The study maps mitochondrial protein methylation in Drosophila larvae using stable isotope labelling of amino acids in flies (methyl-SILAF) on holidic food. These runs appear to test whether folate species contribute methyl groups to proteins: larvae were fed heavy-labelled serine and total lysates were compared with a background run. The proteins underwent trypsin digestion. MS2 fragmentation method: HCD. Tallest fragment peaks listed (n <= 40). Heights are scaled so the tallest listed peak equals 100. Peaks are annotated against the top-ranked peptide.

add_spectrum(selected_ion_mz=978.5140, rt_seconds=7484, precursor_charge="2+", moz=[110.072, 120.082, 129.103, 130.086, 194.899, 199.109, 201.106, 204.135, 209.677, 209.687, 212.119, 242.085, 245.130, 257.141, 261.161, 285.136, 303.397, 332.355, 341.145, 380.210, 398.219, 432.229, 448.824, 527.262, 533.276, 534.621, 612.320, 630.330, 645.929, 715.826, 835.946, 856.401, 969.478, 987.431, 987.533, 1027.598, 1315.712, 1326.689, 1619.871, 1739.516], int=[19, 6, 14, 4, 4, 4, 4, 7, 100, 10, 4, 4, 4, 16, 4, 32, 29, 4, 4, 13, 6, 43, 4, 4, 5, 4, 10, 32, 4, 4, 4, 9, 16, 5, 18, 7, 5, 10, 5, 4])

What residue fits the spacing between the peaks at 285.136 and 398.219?
Taking the difference yields 113.083, in agreement with leucine or isoleucine (L/I), residue mass 113.084.

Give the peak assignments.
204.135 (y2), 432.229 (y4), 533.276 (y5), 630.330 (y6), 987.533 (y9), 1315.712 (y12), 285.136 (b2), 398.219 (b3), 527.262 (b4), 856.401 (b7), 969.478 (b8), 1326.689 (b11), 129.103 (y1-H2O), 130.086 (y1-NH3), 612.320 (y6-H2O), 380.210 (b3-H2O), 257.141 (a2), 199.109 (PT internal), 245.130 (PF internal), 261.161 (FI internal), 110.072 (Imm-H), 120.082 (Imm-F)

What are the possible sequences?
HFIENTNLPFLPTPMGK
Conf.: 99%